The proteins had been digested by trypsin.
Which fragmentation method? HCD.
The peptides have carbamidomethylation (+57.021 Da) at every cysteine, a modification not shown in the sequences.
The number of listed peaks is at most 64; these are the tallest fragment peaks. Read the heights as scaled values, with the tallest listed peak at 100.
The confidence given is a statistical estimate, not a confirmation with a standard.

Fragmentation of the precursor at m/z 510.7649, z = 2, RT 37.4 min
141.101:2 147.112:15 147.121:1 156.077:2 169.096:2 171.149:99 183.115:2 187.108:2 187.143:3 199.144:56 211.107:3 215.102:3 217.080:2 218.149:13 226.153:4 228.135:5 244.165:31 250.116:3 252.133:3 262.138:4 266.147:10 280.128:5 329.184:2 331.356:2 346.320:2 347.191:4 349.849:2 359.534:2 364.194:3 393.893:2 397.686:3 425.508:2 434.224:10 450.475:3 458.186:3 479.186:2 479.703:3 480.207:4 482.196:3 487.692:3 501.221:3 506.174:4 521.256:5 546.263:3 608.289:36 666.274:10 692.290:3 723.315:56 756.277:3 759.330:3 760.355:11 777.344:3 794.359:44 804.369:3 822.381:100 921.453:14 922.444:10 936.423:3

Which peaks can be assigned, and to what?
y(1) +K (147.112); y(2) +A (218.149); y(3) +E (347.191); y(4) +S (434.224); y(5) +S (521.256); y(6) +S (608.289); y(7) +D (723.315); y(8) +V (822.381); y(9) +V (921.453); b(2) +VV (199.144); y(3)-H2O (329.184); y(8)-H2O (804.369); a(2) (171.149); VD-CO internal (187.108); VD internal (215.102); SE internal (217.080)

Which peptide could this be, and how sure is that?
VVVDSSSEAK
ID confidence: high, 99%
Next best: none